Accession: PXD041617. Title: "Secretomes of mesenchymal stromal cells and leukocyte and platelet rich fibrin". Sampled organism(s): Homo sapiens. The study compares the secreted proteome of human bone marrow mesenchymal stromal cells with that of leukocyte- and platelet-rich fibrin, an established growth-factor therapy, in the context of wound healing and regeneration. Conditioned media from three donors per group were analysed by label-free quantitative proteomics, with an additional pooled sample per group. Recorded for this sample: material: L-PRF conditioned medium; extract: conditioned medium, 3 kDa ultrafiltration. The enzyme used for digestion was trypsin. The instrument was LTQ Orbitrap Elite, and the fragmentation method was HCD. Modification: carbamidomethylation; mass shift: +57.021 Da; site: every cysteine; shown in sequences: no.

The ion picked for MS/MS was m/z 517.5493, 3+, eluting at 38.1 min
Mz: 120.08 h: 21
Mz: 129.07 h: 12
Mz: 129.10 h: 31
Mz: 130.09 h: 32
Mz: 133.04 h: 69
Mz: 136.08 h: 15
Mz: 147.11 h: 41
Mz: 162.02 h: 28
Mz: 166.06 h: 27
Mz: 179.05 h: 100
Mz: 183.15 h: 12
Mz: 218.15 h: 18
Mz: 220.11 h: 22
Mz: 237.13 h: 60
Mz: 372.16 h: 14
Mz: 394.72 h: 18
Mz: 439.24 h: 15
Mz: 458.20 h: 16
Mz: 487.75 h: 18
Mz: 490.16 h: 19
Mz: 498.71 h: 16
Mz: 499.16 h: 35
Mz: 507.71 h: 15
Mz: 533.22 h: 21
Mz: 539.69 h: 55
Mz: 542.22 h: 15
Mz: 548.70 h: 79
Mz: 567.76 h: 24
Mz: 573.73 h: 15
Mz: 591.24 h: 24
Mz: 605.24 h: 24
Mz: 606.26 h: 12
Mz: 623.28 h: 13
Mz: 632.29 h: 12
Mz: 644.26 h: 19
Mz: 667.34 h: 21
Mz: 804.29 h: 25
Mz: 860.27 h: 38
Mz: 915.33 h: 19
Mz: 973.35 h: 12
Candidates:
1) AYHPHCFTCVVC, more likely than not, 70%
Neutral mass: 1549.626 Da
Peak annotations:
m/z 120.08: immonium F
m/z 133.04: immonium C(cam)
m/z 136.08: immonium Y
m/z 179.05: y1
m/z 372.16: b3
m/z 498.71: b8-H2O 2+
m/z 507.71: b8 2+